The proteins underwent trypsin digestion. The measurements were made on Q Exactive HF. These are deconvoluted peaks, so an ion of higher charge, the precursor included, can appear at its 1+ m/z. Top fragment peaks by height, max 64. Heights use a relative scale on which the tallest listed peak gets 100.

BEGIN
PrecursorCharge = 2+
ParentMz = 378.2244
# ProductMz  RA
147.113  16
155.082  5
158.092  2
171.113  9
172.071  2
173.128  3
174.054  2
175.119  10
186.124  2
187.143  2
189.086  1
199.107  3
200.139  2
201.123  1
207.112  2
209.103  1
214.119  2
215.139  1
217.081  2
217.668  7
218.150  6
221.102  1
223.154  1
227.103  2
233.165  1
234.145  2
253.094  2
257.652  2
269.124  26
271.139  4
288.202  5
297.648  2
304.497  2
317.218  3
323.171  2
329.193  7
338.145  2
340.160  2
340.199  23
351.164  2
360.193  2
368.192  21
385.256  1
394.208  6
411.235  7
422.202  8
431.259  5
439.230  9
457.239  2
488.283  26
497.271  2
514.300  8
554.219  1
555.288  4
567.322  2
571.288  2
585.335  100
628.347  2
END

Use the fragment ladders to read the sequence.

The uncharged mass of the precursor at m/z 378.2244 (2+) is 754.434 Da.

Reading from the C-terminal end, the y series starts at water plus a proton (19.018):
y1 147.113: +128.095 = K
y2 218.150: +71.037 = A
y3 317.218: +99.068 = V
y4 431.259: +114.041 = N
y5 488.283: +57.024 = G
y6 585.335: +97.052 = P
Gap from the last y ion to MH+: 170.11 = perhaps A + V, or G + L/I (order unknown)

The b series is read from the N-terminus and starts from a proton (1.007):
b2 171.113: +170.106 = perhaps A + V, or G + L/I (order unknown)
b(n) 439.230: +268.117 = perhaps H + M (order unknown)
Beyond the last b ion, up to the whole peptide (MH+, less water): 298.20 = a gap, left open

What the steps support is [170.106 Da]PGNVAK; they leave the rest open.

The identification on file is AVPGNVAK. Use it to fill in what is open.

170.106 = AV (calculated 170.106)
Calculated mass 754.434 Da; observed 754.434 Da.

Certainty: confident
Peak identities:
y1 147.113
internal PG 155.082
b2 171.113
internal GN 172.071
internal NV-CO 186.124
y2-H2O 200.139
y2-NH3 201.123
internal NV 214.119
y2 218.150
internal PGN 269.124
internal GNV 271.139
y3 317.218
internal VPGN 368.192
a5 411.235
b5-NH3 422.202
y4 431.259
b5 439.230
y5 488.283
y6 585.335